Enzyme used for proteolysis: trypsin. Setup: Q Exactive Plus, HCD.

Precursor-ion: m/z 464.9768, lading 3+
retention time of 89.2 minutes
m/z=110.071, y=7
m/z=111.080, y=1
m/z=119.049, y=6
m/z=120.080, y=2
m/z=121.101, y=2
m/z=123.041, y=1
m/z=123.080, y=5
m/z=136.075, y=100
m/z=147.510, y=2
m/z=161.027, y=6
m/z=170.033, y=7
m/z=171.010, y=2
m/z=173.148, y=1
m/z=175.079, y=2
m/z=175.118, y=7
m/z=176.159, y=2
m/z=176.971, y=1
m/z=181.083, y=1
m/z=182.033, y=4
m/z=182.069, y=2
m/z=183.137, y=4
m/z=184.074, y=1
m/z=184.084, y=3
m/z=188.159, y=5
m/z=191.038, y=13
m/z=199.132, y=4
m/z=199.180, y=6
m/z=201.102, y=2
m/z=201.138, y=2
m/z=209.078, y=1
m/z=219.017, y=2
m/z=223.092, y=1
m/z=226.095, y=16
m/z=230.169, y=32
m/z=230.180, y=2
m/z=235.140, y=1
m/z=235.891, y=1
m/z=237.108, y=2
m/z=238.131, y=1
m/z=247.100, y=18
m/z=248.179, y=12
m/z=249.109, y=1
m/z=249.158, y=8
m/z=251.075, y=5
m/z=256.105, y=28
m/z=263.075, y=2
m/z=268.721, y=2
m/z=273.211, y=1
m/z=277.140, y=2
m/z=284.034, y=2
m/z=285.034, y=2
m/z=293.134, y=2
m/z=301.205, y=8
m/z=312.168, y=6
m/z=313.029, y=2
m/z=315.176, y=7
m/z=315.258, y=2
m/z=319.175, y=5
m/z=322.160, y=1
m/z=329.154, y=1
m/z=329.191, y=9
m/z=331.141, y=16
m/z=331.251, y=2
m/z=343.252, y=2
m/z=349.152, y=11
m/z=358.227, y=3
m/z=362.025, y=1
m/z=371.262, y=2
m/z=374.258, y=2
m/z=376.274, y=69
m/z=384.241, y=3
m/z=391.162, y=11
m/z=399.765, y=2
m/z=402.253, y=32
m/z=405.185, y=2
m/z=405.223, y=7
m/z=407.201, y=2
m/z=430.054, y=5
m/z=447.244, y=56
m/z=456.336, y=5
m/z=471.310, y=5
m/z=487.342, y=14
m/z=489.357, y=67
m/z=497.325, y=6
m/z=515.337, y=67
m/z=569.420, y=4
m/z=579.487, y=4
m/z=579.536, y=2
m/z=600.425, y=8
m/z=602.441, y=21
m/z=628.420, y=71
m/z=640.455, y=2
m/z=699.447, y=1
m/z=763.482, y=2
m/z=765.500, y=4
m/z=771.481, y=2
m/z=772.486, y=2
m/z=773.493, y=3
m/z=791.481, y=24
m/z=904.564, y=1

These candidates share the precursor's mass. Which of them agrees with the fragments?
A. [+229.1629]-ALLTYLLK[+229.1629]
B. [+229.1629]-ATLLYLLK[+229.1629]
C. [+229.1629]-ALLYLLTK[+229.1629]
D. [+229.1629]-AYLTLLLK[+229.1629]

B, [+229.1629]-ATLLYLLK[+229.1629].

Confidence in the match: 0.99
Peak annotations: 136.08 (immonium Y), 230.17 (tag ion), 273.21 (a1), 301.21 (b1), 374.26 (a2), 376.27 (y1), 384.24 (b2-H2O), 402.25 (b2), 487.34 (a3), 489.36 (y2), 497.33 (b3-H2O), 515.34 (b3), 600.43 (a4), 602.44 (y3), 628.42 (b4), 763.48 (a5), 765.50 (y4), 791.48 (b5), 904.56 (b6)